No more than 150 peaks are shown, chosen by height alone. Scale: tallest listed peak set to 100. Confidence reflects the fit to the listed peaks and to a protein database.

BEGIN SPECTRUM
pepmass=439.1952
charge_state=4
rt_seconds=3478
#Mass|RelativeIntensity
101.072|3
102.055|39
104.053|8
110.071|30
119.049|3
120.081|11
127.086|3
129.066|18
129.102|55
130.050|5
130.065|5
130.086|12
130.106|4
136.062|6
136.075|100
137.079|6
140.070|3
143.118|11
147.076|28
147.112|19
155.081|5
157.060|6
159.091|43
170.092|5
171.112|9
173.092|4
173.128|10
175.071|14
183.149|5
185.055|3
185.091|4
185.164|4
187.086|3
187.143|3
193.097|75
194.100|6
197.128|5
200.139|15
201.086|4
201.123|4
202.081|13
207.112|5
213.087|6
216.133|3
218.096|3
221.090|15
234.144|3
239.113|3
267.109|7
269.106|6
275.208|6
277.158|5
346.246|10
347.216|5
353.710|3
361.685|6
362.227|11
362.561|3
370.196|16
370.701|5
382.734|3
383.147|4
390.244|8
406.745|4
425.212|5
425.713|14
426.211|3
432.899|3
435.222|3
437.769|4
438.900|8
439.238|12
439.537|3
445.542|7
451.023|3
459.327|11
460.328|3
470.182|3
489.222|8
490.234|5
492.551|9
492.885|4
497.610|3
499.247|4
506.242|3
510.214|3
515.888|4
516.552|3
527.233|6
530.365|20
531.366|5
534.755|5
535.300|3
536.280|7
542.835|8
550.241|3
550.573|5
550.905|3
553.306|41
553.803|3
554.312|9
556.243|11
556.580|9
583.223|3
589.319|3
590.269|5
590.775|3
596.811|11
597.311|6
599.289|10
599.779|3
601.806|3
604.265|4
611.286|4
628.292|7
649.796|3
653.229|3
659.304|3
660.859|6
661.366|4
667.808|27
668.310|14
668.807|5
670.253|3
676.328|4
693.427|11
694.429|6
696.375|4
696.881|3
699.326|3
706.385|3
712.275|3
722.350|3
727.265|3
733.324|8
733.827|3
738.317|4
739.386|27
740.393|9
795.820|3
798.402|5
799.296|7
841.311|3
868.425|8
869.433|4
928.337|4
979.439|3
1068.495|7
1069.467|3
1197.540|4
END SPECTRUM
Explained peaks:
* 147.112 = y1+
* 234.144 = y2+
* 390.244 = y3+
* 553.306 = y4+
* 277.158 = y4++
* 739.386 = y5+
* 370.196 = y5++
* 868.425 = y6+
* 499.247 = y7++
* 1068.495 = y8+
* 534.755 = y8++
* 1197.540 = y9+
* 667.808 = y10++
* 445.542 = y10+++
* 733.324 = y11++
* 489.222 = y11+++
* 527.233 = y12+++
* 556.243 = y13+++
* 175.071 = b2+
* 129.102 = y1-H2O+
* 130.086 = y1-NH3+
* 216.133 = y2-H2O+
* 535.300 = y4-H2O+
* 536.280 = y4-NH3+
* 722.350 = y5-NH3+
* 361.685 = y5-NH3++
* 425.713 = y6-H2O++
* 490.234 = y7-H2O++
* 590.269 = y9-H2O++
* 659.304 = y10-NH3++
* 157.060 = b2-H2O+
* 795.820 = b13-NH3++
* 147.076 = a2+
* 173.092 = int(EA-CO)
* 201.086 = int(EA)
* 202.081 = int(SN)
* 239.113 = int(HE-CO)
* 267.109 = int(HE)
* 269.106 = int(MH)
* 383.147 = int(NMH)
* 470.182 = int(SNMH)
* 102.055 = E immonium
* 104.053 = M immonium
* 110.071 = H immonium
* 136.075 = Y immonium
* 159.091 = W immonium
* 137.079 = Y immonium isotope
* 426.211 = y6-H2O++ isotope
* 554.312 = y4+ isotope
* 556.580 = y13+++ isotope
* 590.775 = y9-H2O++ isotope
* 668.310 = y10++ isotope
* 668.807 = y10++ 2nd isotope
* 733.827 = y11++ isotope
* 740.393 = y5+ isotope
* 869.433 = y6+ isotope
Candidate sequences: {"SSNMHEAEEWYRSK": "very strong, 99%"}
Modifications: none
Formula: C74H108N22O26S
Monoisotopic mass: 1752.7526 Da
Matched intensity: 55%
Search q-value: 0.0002
Protein match: Glial fibrillary acidic protein (GFAP, P14136)
Protein positions: 247-260
Taxon: Homo sapiens
Observed mass: 1752.752 Da
Order not fixed by the main ion series: none

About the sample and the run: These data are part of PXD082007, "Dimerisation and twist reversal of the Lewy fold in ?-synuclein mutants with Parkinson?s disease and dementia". The sample is from Homo sapiens. Peptides were generated by digestion with trypsin. Peptide fragmentation: HCD.